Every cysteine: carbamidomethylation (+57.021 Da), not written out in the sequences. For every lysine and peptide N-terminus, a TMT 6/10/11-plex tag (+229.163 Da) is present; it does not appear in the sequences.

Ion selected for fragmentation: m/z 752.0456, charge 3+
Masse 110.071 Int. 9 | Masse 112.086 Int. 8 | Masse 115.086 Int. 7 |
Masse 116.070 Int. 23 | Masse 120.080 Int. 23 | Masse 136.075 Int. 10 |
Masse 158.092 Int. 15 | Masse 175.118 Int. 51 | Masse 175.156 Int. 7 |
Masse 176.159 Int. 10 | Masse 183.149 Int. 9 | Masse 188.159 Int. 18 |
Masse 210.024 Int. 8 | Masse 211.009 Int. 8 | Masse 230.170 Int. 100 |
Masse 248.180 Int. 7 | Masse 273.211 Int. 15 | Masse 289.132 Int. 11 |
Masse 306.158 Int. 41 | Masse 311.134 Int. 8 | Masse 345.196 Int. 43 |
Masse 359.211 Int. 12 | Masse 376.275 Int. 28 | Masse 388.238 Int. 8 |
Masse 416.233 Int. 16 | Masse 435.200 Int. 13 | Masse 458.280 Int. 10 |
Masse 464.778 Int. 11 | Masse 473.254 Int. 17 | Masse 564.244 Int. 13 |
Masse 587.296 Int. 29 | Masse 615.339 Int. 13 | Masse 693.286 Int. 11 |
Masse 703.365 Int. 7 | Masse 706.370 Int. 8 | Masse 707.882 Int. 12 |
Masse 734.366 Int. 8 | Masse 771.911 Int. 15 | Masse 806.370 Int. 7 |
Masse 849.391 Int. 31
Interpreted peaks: 175.118 (y1), 306.158 (y2), 435.200 (y3), 564.244 (y4), 693.286 (y5), 806.370 (y6), 703.365 (y9++), 345.196 (b1), 416.233 (b2), 473.254 (b3), 587.296 (b4), 734.366 (b5), 849.391 (b6), 158.092 (y1-NH3), 289.132 (y2-NH3), 388.238 (a2), 706.370 (a5), 112.086 (imm. R-NH3), 120.080 (imm. F), 230.170 (cleaved tag)
Candidate peptides:
#1 DAGNFDQNKLEEEMR, probability 99%
Modified residues: only the fixed ones; Molecular formula: C89[13C]8H154N24[15N]2O33S; Theoretical neutral mass: 2253.1101 Da; Precursor error: +2.1 ppm; Intensity explained: 66%; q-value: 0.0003; Source protein: Probable ATP-dependent RNA helicase DDX46 (DDX46, Q7L014); Residues: 147-161; Measured neutral mass: 2253.115 Da; Order taken from the database: Q7-K9

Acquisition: The material is from Homo sapiens. Sample details: strain: KKU-213; material: biliary tract cancer cells; extract: whole proteome. The protease here was trypsin. Spectra were acquired on Q Exactive.